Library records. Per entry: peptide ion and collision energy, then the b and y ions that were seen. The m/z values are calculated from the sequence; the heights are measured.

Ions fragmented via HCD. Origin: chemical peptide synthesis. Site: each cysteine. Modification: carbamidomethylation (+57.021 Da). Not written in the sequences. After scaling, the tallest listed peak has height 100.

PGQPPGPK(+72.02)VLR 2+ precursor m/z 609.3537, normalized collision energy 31
- 155.0815 12 = b2
- 175.1190 21 = y1
- 283.1401 54 = b3
- 288.2030 4 = y2
- 342.7238 1 = y5^2
- 371.2345 4 = y6^2
- 380.1928 21 = b4
- 387.2714 2 = y3
- 419.7609 18 = y7^2
- 468.2873 100 = y8^2
- 477.2456 6 = b5
- 684.4403 5 = y5
- 741.4617 6 = y6
- 831.4359 1 = b8
- 838.5145 33 = y7
- 930.5043 1 = b9
- 935.5673 87 = y8
- 1120.6473 6 = y10

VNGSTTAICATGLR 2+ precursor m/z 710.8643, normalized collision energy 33
- 175.1190 27 = y1
- 214.1186 42 = b2
- 271.1401 28 = b3
- 288.2030 6 = y2
- 345.2245 14 = y3
- 358.1721 4 = b4
- 446.2722 13 = y4
- 517.3093 26 = y5
- 677.3399 96 = y6
- 790.4240 96 = y7
- 861.4611 95 = y8
- 962.5088 100 = y9
- 1063.5564 86 = y10
- 1150.5885 33 = y11
- 1207.6100 86 = y12
- 1321.6528 7 = y13

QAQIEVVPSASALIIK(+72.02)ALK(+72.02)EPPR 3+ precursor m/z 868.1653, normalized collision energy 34
- 175.1190 17 = y1
- 200.1030 4 = b2
- 272.1717 5 = y2
- 328.1616 12 = b3
- 369.2245 100 = y3
- 406.2372 1 = y6^2
- 441.2456 4 = b4
- 498.2671 28 = y4
- 541.8138 2 = y8^2
- 570.2882 6 = b5
- 598.3559 2 = y9^2
- 669.3566 18 = b6
- 698.3832 26 = y5
- 768.4250 32 = b7
- 811.4672 27 = y6
- 865.4778 1 = b8
- 882.5043 42 = y7
- 952.5098 1 = b9
- 1023.5469 2 = b10
- 1081.6252 1 = y19^2
- 1082.6205 35 = y8
- 1110.5790 1 = b11
- 1181.6161 5 = b12
- 1195.7045 36 = y9
- 1294.7002 5 = b13
- 1308.7886 16 = y10
- 1407.7842 3 = b14
- 1421.8727 5 = y11
- 1492.9098 1 = y12
- 1520.8683 3 = b15
- 1579.9418 1 = y13
- 1738.0109 1 = y15
- 1835.0637 2 = y16

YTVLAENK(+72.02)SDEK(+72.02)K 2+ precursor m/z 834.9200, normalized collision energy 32
- 147.1128 27 = y1
- 265.1183 20 = b2
- 347.2289 25 = y2
- 364.1867 23 = b3
- 476.2715 6 = y3
- 477.2708 8 = b4
- 591.2985 7 = y4
- 597.2878 2 = b10^2
- 653.3303 2 = y10^2
- 678.3304 23 = y5
- 753.3883 1 = y12^2
- 791.3934 28 = b7
- 878.4465 6 = y6
- 991.5095 3 = b8
- 992.4895 10 = y7
- 1121.5321 36 = y8
- 1192.5692 100 = y9
- 1193.5685 33 = b10
- 1305.6532 34 = y10
- 1404.7217 20 = y11

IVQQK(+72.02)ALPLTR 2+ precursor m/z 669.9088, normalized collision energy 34
- 175.1190 46 = y1
- 213.1598 13 = b2
- 276.1666 7 = y2
- 341.2183 14 = b3
- 389.2507 5 = y3
- 469.2769 12 = b4
- 486.3035 100 = y4
- 599.3875 36 = y5
- 669.3930 16 = b5
- 670.4246 77 = y6
- 740.4301 5 = b6
- 870.5407 57 = y7
- 998.5993 57 = y8
- 1126.6578 48 = y9
- 1225.7263 4 = y10

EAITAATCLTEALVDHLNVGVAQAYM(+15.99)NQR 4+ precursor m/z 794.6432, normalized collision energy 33
- 175.1190 24 = y1
- 201.0870 85 = b2
- 282.6316 3 = y4^2
- 303.1775 11 = y2
- 314.1711 21 = b3
- 364.1632 15 = y5^2
- 399.6818 5 = y6^2
- 415.2187 16 = b4
- 417.2205 31 = y3
- 463.7111 3 = y7^2
- 486.2558 10 = b5
- 499.2296 6 = y8^2
- 557.2930 14 = b6
- 564.2559 38 = y4
- 658.3406 4 = b7
- 727.3192 91 = y5
- 798.3563 100 = y6
- 808.9017 9 = y14^2
- 848.9142 3 = b16^2
- 866.4152 6 = y15^2
- 915.9494 8 = y16^2
- 926.4149 58 = y7
- 931.4553 3 = b9
- 972.4915 9 = y17^2
- 992.4953 4 = y27^3
- 997.4520 47 = y8
- 1008.0100 7 = y18^2
- 1072.5312 14 = y19^2
- 1096.5204 4 = y9
- 1123.0552 18 = y20^2
- 1153.5419 30 = y10
- 1179.5972 8 = y21^2
- 1252.6102 5 = y11
- 1306.6549 3 = b25^2
- 1366.6532 13 = y12
- 1479.7373 4 = y13

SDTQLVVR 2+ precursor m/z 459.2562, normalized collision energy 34
- 175.1190 100 = y1
- 203.0663 32 = b2
- 274.1874 24 = y2
- 304.1139 5 = b3
- 373.2558 45 = y3
- 486.3398 93 = y4
- 614.3984 43 = y5
- 715.4461 50 = y6
- 830.4730 9 = y7